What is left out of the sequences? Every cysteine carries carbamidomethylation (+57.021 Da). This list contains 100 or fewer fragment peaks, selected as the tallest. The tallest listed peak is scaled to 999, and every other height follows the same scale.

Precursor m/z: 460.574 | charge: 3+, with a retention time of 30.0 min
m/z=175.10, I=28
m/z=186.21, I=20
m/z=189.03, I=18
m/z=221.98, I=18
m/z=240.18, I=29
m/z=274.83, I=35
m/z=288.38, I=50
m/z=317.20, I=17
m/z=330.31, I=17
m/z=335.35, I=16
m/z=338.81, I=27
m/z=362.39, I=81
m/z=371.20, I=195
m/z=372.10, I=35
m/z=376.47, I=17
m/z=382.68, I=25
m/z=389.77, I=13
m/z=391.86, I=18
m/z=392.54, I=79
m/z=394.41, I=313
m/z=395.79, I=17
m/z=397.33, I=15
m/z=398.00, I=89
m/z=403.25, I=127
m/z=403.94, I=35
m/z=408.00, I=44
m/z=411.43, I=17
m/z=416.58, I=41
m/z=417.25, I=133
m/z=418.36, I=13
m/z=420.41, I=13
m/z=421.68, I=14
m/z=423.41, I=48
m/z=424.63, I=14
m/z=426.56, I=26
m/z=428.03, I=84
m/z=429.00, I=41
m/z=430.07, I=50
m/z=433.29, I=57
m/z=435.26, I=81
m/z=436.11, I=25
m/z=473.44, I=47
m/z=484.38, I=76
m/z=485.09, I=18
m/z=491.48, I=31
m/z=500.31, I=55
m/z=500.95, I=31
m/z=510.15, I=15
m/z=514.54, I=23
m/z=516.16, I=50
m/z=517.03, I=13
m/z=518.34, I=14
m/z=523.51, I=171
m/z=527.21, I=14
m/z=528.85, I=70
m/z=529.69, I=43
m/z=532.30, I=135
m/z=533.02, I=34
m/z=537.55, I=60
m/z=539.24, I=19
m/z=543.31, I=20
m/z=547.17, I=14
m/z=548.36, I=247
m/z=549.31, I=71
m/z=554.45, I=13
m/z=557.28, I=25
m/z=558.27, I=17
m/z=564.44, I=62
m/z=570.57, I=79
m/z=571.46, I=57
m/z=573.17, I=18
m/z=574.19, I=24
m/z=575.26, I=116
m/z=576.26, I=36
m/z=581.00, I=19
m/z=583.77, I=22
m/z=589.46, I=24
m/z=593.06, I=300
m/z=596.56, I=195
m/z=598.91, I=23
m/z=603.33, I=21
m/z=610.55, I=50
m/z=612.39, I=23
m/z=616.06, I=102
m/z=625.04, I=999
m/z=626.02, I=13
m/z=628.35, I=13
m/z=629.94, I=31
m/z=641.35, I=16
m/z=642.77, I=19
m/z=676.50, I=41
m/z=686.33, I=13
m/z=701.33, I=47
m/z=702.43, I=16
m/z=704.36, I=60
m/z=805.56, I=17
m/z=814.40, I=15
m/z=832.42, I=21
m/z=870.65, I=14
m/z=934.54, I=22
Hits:
* MGKEEEKLM(+15.99)IR | high
PTMs: oxidation on M9 | Formula: C57H102N16O19S2 | Theoretical neutral mass: 1378.6949 Da | Matched intensity: 51% | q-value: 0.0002 | Taxon: Mus musculus | Precursor neutral mass: 1378.700 Da | Order taken from the database: M9-I10
Matched peaks:
175.10: y1
338.81: y5++
394.41: y6-H2O++
398.00: y9+++
403.25: y6++
435.26: y3
436.11: y3 13C
473.44: b8++
523.51: y8-H2O++
532.30: y8++
548.36: y4
549.31: y4 13C
575.26: b5
576.26: b5 13C
596.56: y9++
603.33: b10++
616.06: y10-H2O++
625.04: y10++
676.50: y5
704.36: b6
832.42: b7
934.54: y7

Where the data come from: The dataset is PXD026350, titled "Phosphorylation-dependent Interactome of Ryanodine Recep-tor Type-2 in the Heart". The sample was prepared from Mus musculus. Sample conditions: material: heart ventricle lysate. The protein sample was treated with trypsin for digestion. The fragmentation method was CID, and the measurements were made on LTQ Orbitrap Discovery. Fragments were measured at unit resolution, so match them within 0.5 m/z.